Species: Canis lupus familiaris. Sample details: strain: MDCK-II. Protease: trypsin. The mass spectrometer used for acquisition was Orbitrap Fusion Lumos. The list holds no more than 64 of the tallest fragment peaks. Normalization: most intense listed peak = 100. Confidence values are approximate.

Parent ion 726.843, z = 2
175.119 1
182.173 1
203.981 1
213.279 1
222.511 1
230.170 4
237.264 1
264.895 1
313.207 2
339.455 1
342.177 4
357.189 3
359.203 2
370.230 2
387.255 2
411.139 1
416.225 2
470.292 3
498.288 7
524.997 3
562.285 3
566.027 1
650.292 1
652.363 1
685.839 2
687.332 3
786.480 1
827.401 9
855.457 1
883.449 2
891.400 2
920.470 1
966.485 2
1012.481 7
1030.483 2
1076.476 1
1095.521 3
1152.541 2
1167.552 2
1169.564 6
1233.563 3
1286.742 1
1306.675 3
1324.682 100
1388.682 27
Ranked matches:
  (+229.16)-M(+15.99)GQPGSGSM(+15.99)PSR, high, 90%
Mods: a TMT 6/10/11-plex tag on the N-terminus, oxidation on M1 and oxidation on M9
Theoretical neutral mass: 1451.6700 Da
Explained intensity: 21%
Species: Canis lupus
Observed mass: 1451.671 Da
Order taken from the database: G2-Q3, P4-S6, G7-M9, P10-S11
Fragment ions: 175.119 is y1; 230.170 is whole tag; 342.177 is y3-17; 359.203 is y3; 370.230 is b2-64; 498.288 is b3-64; 562.285 is b3; 650.292 is y6; 652.363 is b5-64; 827.401 is y9-64; 883.449 is b8-64; 891.400 is y9; 1012.481 is y11-64; 1030.483 is b9-64; 1076.476 is y11